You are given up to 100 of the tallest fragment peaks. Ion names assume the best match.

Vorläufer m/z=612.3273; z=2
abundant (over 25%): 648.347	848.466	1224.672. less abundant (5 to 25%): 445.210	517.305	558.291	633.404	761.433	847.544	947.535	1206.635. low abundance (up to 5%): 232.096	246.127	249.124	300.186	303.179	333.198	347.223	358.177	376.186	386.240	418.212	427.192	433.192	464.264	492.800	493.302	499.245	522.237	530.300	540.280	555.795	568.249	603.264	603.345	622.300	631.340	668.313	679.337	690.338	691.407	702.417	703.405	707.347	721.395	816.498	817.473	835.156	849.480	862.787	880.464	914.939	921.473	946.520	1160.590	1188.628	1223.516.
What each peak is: 303.18 (y2); 517.31 (y3); 648.35 (y4); 761.43 (y5); 848.47 (y6); 947.54 (y7); 376.19 (b3); 707.35 (b6); 921.47 (b7); 358.18 (b3-H2O); 445.21 (b4-H2O); 558.29 (b5-H2O); 249.12 (a2)
Suggested sequence: EFVSIMK[hydroxyisobutyryl]QR
Assignment confidence: 90%
Other contenders: -
PTMs: hydroxyisobutyrylation on K7
Chemical formula: C54H90N14O16S
Monoisotopic mass: 1222.6380 Da
Mass error: +1.7 ppm
Backbone bonds with an ion: 6 of 8
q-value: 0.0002
Precursor neutral mass: 1222.640 Da

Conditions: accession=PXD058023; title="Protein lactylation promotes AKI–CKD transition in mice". The sample comes from Mus musculus. Recorded for this sample: material: kidney. Cleaved with trypsin. Instrument | timsTOF Pro. The software merged each recognised isotope cluster into one peak at charge 1.